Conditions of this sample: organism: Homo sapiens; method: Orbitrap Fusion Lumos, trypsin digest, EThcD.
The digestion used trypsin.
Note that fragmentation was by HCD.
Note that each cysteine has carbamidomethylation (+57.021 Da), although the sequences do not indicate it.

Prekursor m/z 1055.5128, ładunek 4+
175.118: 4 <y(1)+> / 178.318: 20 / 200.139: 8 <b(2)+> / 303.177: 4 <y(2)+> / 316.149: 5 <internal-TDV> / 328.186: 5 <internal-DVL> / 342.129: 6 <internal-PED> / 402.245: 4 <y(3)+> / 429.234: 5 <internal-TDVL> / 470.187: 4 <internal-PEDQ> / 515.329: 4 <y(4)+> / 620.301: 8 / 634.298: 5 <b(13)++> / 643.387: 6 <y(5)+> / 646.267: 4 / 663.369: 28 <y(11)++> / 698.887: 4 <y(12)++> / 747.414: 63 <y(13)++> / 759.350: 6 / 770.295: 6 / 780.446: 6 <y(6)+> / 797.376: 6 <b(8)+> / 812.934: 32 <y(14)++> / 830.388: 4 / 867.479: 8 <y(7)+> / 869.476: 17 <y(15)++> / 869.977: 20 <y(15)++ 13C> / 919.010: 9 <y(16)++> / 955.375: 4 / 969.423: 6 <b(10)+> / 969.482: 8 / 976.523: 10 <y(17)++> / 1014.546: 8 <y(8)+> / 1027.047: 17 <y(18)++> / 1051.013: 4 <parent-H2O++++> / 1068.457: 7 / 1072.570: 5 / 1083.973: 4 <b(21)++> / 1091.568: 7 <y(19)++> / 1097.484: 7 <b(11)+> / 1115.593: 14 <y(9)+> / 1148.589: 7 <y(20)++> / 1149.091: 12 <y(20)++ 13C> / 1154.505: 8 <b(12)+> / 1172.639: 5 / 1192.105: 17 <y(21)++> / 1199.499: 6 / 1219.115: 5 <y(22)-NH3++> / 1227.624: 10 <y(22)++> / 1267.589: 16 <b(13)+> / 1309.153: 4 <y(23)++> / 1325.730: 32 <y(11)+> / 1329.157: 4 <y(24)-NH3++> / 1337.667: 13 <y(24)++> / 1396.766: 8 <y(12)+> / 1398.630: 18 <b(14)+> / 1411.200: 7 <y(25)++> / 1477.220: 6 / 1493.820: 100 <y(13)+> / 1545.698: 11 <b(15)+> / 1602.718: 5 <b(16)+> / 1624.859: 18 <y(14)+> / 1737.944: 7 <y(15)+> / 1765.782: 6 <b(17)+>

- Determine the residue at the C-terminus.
  R, that is, arginine.

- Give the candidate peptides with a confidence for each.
  AKPEDQGAGDQGLMFGYASNETDVLMPAPITFSHQLVQR, 0.99

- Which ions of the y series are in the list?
  y1, y2, y3, y4, y5, y6, y7, y8, y9, y11, y12, y13, y14, y15, y16, y17, y18, y19, y20, y21, y22, y23, y24 and y25.

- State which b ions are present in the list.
  b2, b8, b10, b11, b12, b13, b14, b15, b16, b17 and b21.

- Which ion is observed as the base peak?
  m/z 1493.820 = y(13)+; the last 13 residues (PAPITFSHQLVQR), charge 1+.

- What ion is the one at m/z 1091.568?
  m/z 1091.568 is identified as y(19)++, representing the last 19 residues (ETDVLMPAPITFSHQLVQR), charge 2+.